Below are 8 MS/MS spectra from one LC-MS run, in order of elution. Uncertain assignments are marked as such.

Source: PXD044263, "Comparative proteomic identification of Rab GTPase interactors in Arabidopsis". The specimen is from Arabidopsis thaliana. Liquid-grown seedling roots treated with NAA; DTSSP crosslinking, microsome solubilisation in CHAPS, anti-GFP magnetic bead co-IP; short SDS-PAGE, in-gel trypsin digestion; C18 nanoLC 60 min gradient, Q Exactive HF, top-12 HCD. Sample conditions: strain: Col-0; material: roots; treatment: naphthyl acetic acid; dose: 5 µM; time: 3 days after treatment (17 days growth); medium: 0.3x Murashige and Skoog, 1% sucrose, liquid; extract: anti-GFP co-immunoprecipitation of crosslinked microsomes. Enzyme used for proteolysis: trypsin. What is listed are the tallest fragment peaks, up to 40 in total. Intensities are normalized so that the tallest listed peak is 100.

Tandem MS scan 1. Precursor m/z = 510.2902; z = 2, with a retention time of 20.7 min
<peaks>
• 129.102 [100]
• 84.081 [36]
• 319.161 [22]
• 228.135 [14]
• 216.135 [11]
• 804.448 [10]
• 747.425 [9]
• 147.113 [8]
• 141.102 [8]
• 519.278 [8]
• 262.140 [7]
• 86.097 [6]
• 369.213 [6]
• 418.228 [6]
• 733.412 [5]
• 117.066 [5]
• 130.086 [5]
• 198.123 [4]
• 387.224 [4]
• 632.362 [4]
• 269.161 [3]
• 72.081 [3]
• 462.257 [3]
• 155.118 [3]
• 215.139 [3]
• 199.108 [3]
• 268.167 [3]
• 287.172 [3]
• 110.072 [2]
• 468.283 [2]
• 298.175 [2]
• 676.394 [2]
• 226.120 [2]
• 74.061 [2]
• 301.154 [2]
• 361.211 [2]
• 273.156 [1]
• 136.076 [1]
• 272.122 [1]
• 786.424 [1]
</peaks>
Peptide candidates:
- SKATLTVD(+57.02)K (moderate)
Peak labels:
<peaks>
• 129.102 [100] (y1-H2O)
• 84.081 [36] (K-NH3 immonium)
• 319.161 [22] (y2)
• 228.135 [14] (none)
• 216.135 [11] (b2)
• 804.448 [10] (y7)
• 747.425 [9] (none)
• 147.113 [8] (y1)
• 141.102 [8] (none)
• 519.278 [8] (y4)
• 262.140 [7] (none)
• 86.097 [6] (L/I immonium)
• 369.213 [6] (none)
• 418.228 [6] (y3)
• 733.412 [5] (y6)
• 117.066 [5] (none)
• 130.086 [5] (y1-NH3)
• 198.123 [4] (b2-H2O)
• 387.224 [4] (internal-ATLT)
• 632.362 [4] (y5)
• 269.161 [3] (b3-H2O)
• 72.081 [3] (V immonium)
• 462.257 [3] (none)
• 155.118 [3] (none)
• 215.139 [3] (none)
• 199.108 [3] (b2-NH3)
• 268.167 [3] (none)
• 287.172 [3] (b3)
• 110.072 [2] (none)
• 468.283 [2] (none)
• 298.175 [2] (none)
• 676.394 [2] (none)
• 226.120 [2] (none)
• 74.061 [2] (T immonium)
• 301.154 [2] (y2-H2O)
• 361.211 [2] (none)
• 273.156 [1] (none)
• 136.076 [1] (none)
• 272.122 [1] (none)
• 786.424 [1] (none)
</peaks>

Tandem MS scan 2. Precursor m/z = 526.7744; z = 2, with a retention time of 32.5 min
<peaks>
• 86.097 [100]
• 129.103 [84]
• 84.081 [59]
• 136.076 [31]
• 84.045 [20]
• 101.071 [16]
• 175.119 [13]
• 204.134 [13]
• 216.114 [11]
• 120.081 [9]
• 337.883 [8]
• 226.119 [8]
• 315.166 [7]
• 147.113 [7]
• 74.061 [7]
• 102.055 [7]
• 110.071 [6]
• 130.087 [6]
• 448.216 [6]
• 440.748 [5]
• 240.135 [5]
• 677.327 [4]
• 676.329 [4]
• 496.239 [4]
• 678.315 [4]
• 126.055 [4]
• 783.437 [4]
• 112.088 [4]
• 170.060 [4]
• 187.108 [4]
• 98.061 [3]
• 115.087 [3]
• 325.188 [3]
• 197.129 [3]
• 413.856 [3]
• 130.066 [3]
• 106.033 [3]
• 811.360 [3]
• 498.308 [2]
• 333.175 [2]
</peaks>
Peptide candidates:
- KLEWYE(+57.02)K (low)
- KLEWYEK(+57.02) (very low)
The doubt is over which residue is modified.
Peak labels for the leading candidate:
<peaks>
• 86.097 [100] (L/I immonium)
• 129.103 [84] (y1-H2O)
• 84.081 [59] (K-NH3 immonium)
• 136.076 [31] (Y immonium)
• 84.045 [20] (E-H2O immonium)
• 101.071 [16] (none)
• 175.119 [13] (none)
• 204.134 [13] (none)
• 216.114 [11] (none)
• 120.081 [9] (none)
• 337.883 [8] (none)
• 226.119 [8] (none)
• 315.166 [7] (y2-H2O)
• 147.113 [7] (y1)
• 74.061 [7] (none)
• 102.055 [7] (E immonium)
• 110.071 [6] (none)
• 130.087 [6] (y1-NH3)
• 448.216 [6] (none)
• 440.748 [5] (none)
• 240.135 [5] (none)
• 677.327 [4] (none)
• 676.329 [4] (none)
• 496.239 [4] (y3)
• 678.315 [4] (none)
• 126.055 [4] (none)
• 783.437 [4] (none)
• 112.088 [4] (none)
• 170.060 [4] (none)
• 187.108 [4] (none)
• 98.061 [3] (none)
• 115.087 [3] (none)
• 325.188 [3] (none)
• 197.129 [3] (none)
• 413.856 [3] (none)
• 130.066 [3] (none)
• 106.033 [3] (none)
• 811.360 [3] (y5)
• 498.308 [2] (none)
• 333.175 [2] (y2)
</peaks>

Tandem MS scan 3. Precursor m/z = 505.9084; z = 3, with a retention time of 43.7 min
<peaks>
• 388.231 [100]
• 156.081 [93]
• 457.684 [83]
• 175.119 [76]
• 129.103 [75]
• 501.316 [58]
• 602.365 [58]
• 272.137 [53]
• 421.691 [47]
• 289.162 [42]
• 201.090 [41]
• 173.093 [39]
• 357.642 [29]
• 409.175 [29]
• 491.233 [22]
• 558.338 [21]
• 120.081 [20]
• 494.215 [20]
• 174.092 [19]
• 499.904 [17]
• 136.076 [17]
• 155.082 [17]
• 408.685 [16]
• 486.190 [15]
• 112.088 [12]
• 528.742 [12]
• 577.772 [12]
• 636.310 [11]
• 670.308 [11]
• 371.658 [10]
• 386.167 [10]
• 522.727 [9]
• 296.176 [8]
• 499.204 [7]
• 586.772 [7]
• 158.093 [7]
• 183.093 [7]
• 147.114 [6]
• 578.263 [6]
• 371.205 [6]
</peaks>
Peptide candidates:
- AEVKFEGDTLVNR with a calcium ion in place of two protons (+37.947 Da) (unlocalised) (high)
Peak labels:
<peaks>
• 388.231 [100] (y3)
• 156.081 [93] (none)
• 457.684 [83] (b8^2+)
• 175.119 [76] (y1)
• 129.103 [75] (none)
• 501.316 [58] (y4)
• 602.365 [58] (y5)
• 272.137 [53] (y2-NH3)
• 421.691 [47] (none)
• 289.162 [42] (y2)
• 201.090 [41] (b2)
• 173.093 [39] (a2)
• 357.642 [29] (none)
• 409.175 [29] (none)
• 491.233 [22] (none)
• 558.338 [21] (none)
• 120.081 [20] (F immonium)
• 494.215 [20] (none)
• 174.092 [19] (none)
• 499.904 [17] (p-H2O^3+)
• 136.076 [17] (none)
• 155.082 [17] (none)
• 408.685 [16] (none)
• 486.190 [15] (none)
• 112.088 [12] (R-NH3 immonium)
• 528.742 [12] (none)
• 577.772 [12] (none)
• 636.310 [11] (none)
• 670.308 [11] (none)
• 371.658 [10] (b6^2+)
• 386.167 [10] (none)
• 522.727 [9] (none)
• 296.176 [8] (none)
• 499.204 [7] (b9-H2O^2+)
• 586.772 [7] (none)
• 158.093 [7] (y1-NH3)
• 183.093 [7] (none)
• 147.114 [6] (none)
• 578.263 [6] (none)
• 371.205 [6] (y3-NH3)
</peaks>

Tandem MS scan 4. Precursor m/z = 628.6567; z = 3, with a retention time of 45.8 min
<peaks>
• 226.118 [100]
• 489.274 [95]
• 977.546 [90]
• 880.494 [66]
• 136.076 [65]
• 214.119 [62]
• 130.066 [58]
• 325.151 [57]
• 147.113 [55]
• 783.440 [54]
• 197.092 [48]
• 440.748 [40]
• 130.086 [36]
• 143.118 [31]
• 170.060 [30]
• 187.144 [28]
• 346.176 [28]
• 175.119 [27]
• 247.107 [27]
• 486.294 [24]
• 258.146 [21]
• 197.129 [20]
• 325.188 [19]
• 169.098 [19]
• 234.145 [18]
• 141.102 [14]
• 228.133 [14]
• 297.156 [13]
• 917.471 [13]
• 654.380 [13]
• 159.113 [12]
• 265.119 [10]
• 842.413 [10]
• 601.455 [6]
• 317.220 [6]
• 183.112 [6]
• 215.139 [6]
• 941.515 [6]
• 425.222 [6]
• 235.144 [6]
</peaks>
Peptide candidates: no reliable match

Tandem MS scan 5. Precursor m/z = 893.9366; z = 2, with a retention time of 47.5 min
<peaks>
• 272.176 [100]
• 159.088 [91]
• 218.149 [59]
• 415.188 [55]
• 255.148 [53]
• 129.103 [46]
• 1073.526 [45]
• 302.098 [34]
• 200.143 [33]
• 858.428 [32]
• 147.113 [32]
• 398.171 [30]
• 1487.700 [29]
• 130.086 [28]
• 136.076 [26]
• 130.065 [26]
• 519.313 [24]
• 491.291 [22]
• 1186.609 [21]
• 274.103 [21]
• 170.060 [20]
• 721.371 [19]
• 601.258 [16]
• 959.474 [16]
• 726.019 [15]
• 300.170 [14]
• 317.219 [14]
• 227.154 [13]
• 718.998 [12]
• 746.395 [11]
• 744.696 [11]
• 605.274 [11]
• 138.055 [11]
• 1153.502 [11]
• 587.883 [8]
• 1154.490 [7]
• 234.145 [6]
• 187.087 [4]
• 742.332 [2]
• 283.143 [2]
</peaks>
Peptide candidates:
- WLDE(+57.02)LNTHSDTTVAK (moderate)
- WLD(+57.02)ELNTHSDTTVAK (very low)
The doubt is over which residue is modified.
Peak labels for the leading candidate:
<peaks>
• 272.176 [100] (a2)
• 159.088 [91] (none)
• 218.149 [59] (y2)
• 415.188 [55] (none)
• 255.148 [53] (none)
• 129.103 [46] (y1-H2O)
• 1073.526 [45] (y10)
• 302.098 [34] (internal-DE(+57.02))
• 200.143 [33] (none)
• 858.428 [32] (y8)
• 147.113 [32] (y1)
• 398.171 [30] (none)
• 1487.700 [29] (y13)
• 130.086 [28] (y1-NH3)
• 136.076 [26] (none)
• 130.065 [26] (none)
• 519.313 [24] (y5)
• 491.291 [22] (none)
• 1186.609 [21] (y11)
• 274.103 [21] (internal-DE(+57.02)-CO)
• 170.060 [20] (none)
• 721.371 [19] (y7)
• 601.258 [16] (b4)
• 959.474 [16] (y9)
• 726.019 [15] (none)
• 300.170 [14] (b2)
• 317.219 [14] (y3)
• 227.154 [13] (none)
• 718.998 [12] (none)
• 746.395 [11] (none)
• 744.696 [11] (none)
• 605.274 [11] (none)
• 138.055 [11] (none)
• 1153.502 [11] (none)
• 587.883 [8] (none)
• 1154.490 [7] (none)
• 234.145 [6] (none)
• 187.087 [4] (none)
• 742.332 [2] (none)
• 283.143 [2] (none)
</peaks>

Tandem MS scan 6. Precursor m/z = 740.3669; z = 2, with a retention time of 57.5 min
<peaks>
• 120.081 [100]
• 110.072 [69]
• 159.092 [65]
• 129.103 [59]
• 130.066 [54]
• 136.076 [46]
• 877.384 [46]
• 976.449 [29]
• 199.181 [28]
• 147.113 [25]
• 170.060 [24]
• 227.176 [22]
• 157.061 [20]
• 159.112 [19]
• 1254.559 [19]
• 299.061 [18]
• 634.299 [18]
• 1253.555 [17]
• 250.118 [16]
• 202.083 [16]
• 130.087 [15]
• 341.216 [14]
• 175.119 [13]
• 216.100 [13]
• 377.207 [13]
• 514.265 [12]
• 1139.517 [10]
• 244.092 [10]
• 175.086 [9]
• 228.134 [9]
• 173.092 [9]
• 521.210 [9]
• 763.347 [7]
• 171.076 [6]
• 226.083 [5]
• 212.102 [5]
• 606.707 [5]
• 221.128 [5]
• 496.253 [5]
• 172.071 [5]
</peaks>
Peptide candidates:
- ILNYVNELC(+57.02)E(+57.02)R (high)
PTMs: carbamidomethylation on C9 and carbamidomethylation on E10 | Precursor mass error: +0.3 ppm | Backbone bonds with an ion: 8 of 10
Peak labels:
<peaks>
• 120.081 [100] (none)
• 110.072 [69] (none)
• 159.092 [65] (none)
• 129.103 [59] (none)
• 130.066 [54] (none)
• 136.076 [46] (Y immonium)
• 877.384 [46] (y6)
• 976.449 [29] (y7)
• 199.181 [28] (a2)
• 147.113 [25] (none)
• 170.060 [24] (none)
• 227.176 [22] (b2)
• 157.061 [20] (none)
• 159.112 [19] (none)
• 1254.559 [19] (y9 isotope)
• 299.061 [18] (none)
• 634.299 [18] (y4)
• 1253.555 [17] (y9)
• 250.118 [16] (none)
• 202.083 [16] (none)
• 130.087 [15] (none)
• 341.216 [14] (b3)
• 175.119 [13] (y1)
• 216.100 [13] (none)
• 377.207 [13] (none)
• 514.265 [12] (none)
• 1139.517 [10] (y8)
• 244.092 [10] (none)
• 175.086 [9] (none)
• 228.134 [9] (none)
• 173.092 [9] (none)
• 521.210 [9] (y3)
• 763.347 [7] (y5)
• 171.076 [6] (none)
• 226.083 [5] (none)
• 212.102 [5] (none)
• 606.707 [5] (none)
• 221.128 [5] (none)
• 496.253 [5] (none)
• 172.071 [5] (none)
</peaks>

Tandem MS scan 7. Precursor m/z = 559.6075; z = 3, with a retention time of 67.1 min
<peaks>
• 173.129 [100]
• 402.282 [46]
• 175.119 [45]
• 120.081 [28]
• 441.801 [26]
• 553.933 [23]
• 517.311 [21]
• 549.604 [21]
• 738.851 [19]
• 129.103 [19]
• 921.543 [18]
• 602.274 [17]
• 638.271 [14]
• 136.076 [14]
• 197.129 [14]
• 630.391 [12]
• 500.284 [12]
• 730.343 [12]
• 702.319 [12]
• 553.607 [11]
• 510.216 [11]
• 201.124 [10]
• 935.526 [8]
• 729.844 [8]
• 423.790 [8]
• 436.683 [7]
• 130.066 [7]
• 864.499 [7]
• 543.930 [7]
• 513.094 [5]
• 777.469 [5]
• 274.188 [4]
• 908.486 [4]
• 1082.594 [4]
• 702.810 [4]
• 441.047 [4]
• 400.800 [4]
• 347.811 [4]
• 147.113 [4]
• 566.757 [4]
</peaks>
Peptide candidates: no confident match

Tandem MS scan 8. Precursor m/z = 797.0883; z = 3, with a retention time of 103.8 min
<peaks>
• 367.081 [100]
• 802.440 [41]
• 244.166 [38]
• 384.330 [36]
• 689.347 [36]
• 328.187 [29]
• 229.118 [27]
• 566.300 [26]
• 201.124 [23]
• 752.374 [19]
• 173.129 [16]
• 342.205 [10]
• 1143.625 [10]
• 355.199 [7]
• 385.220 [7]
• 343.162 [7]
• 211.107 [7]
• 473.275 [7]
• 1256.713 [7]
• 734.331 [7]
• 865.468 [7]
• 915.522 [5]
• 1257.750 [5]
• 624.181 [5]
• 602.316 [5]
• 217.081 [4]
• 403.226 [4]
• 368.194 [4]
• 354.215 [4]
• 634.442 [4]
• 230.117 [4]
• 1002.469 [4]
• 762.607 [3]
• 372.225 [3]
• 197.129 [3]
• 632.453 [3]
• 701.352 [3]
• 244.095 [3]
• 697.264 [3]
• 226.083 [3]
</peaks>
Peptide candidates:
- (+27.99)-TVVDQYGQTILDLLLSETQPK (high)
PTMs: formylation on the N-terminus | Precursor mass error: +0.3 ppm | Backbone bonds with an ion: 12 of 20
Peak labels:
<peaks>
• 367.081 [100] (none)
• 802.440 [41] (y7)
• 244.166 [38] (y2)
• 384.330 [36] (none)
• 689.347 [36] (y6)
• 328.187 [29] (b3)
• 229.118 [27] (b2)
• 566.300 [26] (none)
• 201.124 [23] (a2)
• 752.374 [19] (none)
• 173.129 [16] (none)
• 342.205 [10] (internal-ILD)
• 1143.625 [10] (y10)
• 355.199 [7] (y3-NH3)
• 385.220 [7] (none)
• 343.162 [7] (internal-VDQ)
• 211.107 [7] (b2-H2O)
• 473.275 [7] (y4)
• 1256.713 [7] (y11)
• 734.331 [7] (b6)
• 865.468 [7] (none)
• 915.522 [5] (y8)
• 1257.750 [5] (none)
• 624.181 [5] (none)
• 602.316 [5] (y5)
• 217.081 [4] (internal-SE)
• 403.226 [4] (none)
• 368.194 [4] (none)
• 354.215 [4] (y3-H2O)
• 634.442 [4] (none)
• 230.117 [4] (none)
• 1002.469 [4] (none)
• 762.607 [3] (none)
• 372.225 [3] (y3)
• 197.129 [3] (none)
• 632.453 [3] (none)
• 701.352 [3] (none)
• 244.095 [3] (internal-DQ)
• 697.264 [3] (none)
• 226.083 [3] (none)
</peaks>